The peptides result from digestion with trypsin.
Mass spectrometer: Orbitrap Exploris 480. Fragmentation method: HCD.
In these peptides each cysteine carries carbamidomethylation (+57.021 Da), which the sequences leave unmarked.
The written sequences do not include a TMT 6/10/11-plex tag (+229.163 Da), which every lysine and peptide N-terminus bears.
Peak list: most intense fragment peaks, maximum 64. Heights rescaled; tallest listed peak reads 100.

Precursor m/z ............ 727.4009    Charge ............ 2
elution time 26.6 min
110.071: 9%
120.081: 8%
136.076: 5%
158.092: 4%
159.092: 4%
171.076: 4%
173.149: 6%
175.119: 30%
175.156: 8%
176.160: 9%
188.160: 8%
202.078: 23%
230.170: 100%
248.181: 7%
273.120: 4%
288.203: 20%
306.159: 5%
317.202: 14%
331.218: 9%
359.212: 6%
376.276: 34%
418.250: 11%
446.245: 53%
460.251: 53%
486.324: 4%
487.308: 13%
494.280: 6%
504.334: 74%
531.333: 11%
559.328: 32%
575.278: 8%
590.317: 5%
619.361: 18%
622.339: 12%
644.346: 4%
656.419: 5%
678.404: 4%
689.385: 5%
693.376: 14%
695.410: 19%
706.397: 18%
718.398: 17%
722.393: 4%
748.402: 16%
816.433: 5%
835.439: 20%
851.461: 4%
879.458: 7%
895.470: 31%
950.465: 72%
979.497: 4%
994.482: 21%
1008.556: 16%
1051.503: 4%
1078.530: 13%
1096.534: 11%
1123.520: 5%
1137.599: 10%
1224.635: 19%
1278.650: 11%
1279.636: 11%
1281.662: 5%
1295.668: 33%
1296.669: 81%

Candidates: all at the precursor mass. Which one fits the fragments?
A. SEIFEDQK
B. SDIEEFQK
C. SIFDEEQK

Option A, SEIFEDQK.

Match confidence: 99%
What each peak is: {"376.276": "y1 +K", "504.334": "y2 +Q", "619.361": "y3 +D", "748.402": "y4 +E", "895.470": "y5 +F", "1008.556": "y6 +I", "1137.599": "y7 +E", "317.202": "b1 +S", "446.245": "b2 +E", "559.328": "b3 +I", "706.397": "b4 +F", "835.439": "b5 +E", "950.465": "b6 +D", "1078.530": "b7 +Q", "486.324": "y2-H2O", "487.308": "y2-NH3", "418.250": "a2", "531.333": "a3", "678.404": "a4", "718.398": "prec-H2O 2+", "120.081": "immonium F", "230.170": "cleaved tag"}